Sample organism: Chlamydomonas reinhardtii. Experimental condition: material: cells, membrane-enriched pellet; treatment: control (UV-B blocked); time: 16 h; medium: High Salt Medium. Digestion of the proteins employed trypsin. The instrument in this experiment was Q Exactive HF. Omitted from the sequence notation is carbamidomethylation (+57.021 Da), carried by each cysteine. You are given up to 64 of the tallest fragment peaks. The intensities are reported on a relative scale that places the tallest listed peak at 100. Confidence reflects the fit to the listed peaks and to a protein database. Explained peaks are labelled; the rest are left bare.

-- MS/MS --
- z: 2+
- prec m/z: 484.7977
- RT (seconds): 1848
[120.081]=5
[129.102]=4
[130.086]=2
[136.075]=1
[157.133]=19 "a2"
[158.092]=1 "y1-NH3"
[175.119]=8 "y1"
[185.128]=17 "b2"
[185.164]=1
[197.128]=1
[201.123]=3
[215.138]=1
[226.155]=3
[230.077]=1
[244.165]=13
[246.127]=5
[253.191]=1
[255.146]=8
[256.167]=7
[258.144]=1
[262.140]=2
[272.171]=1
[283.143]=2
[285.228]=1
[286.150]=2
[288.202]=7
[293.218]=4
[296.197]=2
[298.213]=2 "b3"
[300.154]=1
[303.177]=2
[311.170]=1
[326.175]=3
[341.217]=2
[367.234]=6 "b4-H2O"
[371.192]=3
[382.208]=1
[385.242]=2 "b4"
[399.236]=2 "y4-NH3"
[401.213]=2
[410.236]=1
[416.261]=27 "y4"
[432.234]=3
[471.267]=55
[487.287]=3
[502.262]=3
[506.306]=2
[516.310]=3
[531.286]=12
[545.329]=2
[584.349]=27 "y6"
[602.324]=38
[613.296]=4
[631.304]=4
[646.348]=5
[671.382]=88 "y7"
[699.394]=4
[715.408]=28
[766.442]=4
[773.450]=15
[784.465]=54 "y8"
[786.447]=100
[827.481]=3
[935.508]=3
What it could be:
1. ALLSAPGIAR (0.60)
2. ALLASPGIAR (0.15)
The peaks leave doubt about the order of one residue pair.